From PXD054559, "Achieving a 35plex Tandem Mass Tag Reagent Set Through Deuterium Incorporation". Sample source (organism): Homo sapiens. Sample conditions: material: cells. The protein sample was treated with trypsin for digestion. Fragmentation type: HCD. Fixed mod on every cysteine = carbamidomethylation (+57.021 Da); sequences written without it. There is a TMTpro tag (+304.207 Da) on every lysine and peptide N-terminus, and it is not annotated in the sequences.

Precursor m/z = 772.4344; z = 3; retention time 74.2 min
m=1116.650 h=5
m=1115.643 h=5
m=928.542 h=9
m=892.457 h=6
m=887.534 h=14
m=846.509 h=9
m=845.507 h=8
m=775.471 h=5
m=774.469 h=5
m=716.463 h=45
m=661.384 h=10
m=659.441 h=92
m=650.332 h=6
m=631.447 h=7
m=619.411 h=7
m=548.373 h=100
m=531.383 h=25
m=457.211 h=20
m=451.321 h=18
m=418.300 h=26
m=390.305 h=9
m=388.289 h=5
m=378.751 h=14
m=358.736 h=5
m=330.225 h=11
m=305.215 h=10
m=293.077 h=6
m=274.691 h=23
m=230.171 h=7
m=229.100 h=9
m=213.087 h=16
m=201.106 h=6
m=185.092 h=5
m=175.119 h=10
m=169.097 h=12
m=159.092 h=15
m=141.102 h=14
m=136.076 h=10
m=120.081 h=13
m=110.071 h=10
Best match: ILQPMLDASNPDPAPK (0.99)
Modified residues: only the fixed ones
Calculated mass: 2314.2852 Da
Precursor mass error: -1.7 ppm
Backbone bonds with an ion: 10 of 15
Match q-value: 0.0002
Protein: Homeobox protein PKNOX2 (PKNOX2, Q96KN3)
Protein's organism: Homo sapiens
Neutral mass: 2314.281 Da
Fragment ions: 548.373 -> y2, 659.441 -> b3, 716.463 -> y4, 418.300 -> b1, 531.383 -> b2, 274.691 -> y2^2, 457.211 -> internal PMLD, 451.321 -> y1, 213.087 -> internal PD, 887.534 -> b5, 141.102 -> internal PA-28, 169.097 -> internal PA, 305.215 -> tag ion, 390.305 -> a1, 229.100 -> internal PM, 928.542 -> y6, 619.411 -> y3, 631.447 -> a3, 201.106 -> internal PM-28, 185.092 -> internal PD-28, 1116.650 -> b7 iso1, 1115.643 -> b7, 358.736 -> y4^2